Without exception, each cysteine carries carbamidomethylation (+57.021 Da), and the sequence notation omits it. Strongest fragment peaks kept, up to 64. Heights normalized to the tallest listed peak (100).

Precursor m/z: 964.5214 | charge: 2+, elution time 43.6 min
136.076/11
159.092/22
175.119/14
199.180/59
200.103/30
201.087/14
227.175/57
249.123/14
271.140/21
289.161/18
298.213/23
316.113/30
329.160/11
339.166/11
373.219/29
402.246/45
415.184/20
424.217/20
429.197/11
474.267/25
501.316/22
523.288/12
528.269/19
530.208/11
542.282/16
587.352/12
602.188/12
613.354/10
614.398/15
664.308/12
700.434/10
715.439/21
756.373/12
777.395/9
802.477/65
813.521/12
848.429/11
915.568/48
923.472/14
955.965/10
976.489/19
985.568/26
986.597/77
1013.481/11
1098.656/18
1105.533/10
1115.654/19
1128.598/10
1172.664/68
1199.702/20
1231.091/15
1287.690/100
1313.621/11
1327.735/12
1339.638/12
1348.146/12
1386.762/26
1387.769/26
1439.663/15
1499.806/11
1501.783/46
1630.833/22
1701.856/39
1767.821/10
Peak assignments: 175.119: y1 +R, 289.161: y2 +N, 402.246: y3 +L, 501.316: y4 +V, 614.398: y5 +L, 715.439: y6 +T, 802.477: y7 +S, 915.568: y8 +L, 986.597: y9 +A, 1115.654: y10 +E, 1172.664: y11 +G, 1287.690: y12 +D, 1386.762: y13 +V, 1501.783: y14 +D, 1630.833: y15 +E, 1701.856: y16 +A, 227.175: b2 +II, 298.213: b3 +A, 542.282: b5 +ED, 756.373: b7 +VD, 1013.481: b10 +GEA, 199.180: a2, 201.087: int AE, 316.113: int AED, 415.184: int AEDV, 429.197: int IAED, 1387.769: y13 isotope
Peptide matches:
#1 IIAEDVDGEALSTLVLNR (confidence 99%)
Modifications: none
Chemical formula: C83H142N22O30
Protein's organism: Homo sapiens
Precursor neutral mass: 1927.028 Da
Residues whose order the peaks leave open: none

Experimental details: Sample: Homo sapiens. Sample conditions: run type: fraction series; strain: Hep3B; material: cells; health: hepatocellular carcinoma; method: Q Exactive, data-dependent LC-MS/MS; fraction: fraction 8. Tandem mass spectra were obtained by HCD.